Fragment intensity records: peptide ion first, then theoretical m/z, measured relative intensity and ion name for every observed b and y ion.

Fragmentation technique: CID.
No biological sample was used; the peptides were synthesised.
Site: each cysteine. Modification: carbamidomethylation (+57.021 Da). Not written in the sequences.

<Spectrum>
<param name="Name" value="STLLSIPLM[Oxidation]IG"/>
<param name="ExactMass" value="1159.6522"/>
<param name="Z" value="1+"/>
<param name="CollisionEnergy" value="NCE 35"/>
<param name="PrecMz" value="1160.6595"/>
<Mz>546.296 615.371 659.380 746.412 859.496 972.543 1085.627</Mz>
<h>100 2 5 4 3 7 7</h>
<ann>"y(5)" "b(6)" "y(6)" "y(7)" "y(8)" "b(9)" "b(10)"</ann>
</Spectrum>

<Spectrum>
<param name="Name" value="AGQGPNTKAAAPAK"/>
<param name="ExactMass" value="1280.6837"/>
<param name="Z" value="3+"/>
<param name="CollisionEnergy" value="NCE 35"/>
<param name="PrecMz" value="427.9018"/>
<Mz>129.066 229.142 257.124 314.146 315.203 328.708 377.696 379.232 386.240 411.199 413.214 436.253 448.733 457.277 484.780 513.291 525.242 528.314 532.778 577.320 605.831</Mz>
<h>6 2 10 6 4 3 4 45 13 5 7 2 2 7 29 100 2 7 3 35 19</h>
<ann>"b(2)" "y(5) 2+" "b(3)" "b(4)" "y(3)" "y(7) 2+" "b(8) 2+" "y(8) 2+" "y(4)" "b(5)" "b(9) 2+" "y(9) 2+" "b(10) 2+" "y(5)" "y(10) 2+" "y(11) 2+" "b(6)" "y(6)" "b(12) 2+" "y(12) 2+" "y(13) 2+"</ann>
</Spectrum>

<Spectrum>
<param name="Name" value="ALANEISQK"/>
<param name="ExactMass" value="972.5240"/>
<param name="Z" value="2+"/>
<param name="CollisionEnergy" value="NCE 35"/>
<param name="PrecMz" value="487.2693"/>
<Mz>147.113 185.128 256.166 275.171 362.203 370.208 395.209 451.751 475.287 499.251 604.330 612.335 699.367 718.373 789.410 827.426</Mz>
<h>2 24 9 2 33 3 17 8 16 6 9 16 2 31 100 4</h>
<ann>"y(1)" "b(2)" "b(3)" "y(2)" "y(3)" "b(4)" "y(7) 2+" "y(8) 2+" "y(4)" "b(5)" "y(5)" "b(6)" "b(7)" "y(6)" "y(7)" "b(8)"</ann>
</Spectrum>

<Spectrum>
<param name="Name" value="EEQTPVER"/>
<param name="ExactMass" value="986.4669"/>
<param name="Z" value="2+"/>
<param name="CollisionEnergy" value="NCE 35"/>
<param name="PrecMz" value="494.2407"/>
<Mz>175.119 250.645 259.092 304.162 365.198 387.151 403.230 488.199 500.283 601.330 729.389</Mz>
<h>5 1 3 7 7 2 2 2 100 21 8</h>
<ann>"y(1)" "y(4) 2+" "b(2)" "y(2)" "y(6) 2+" "b(3)" "y(3)" "b(4)" "y(4)" "y(5)" "y(6)"</ann>
</Spectrum>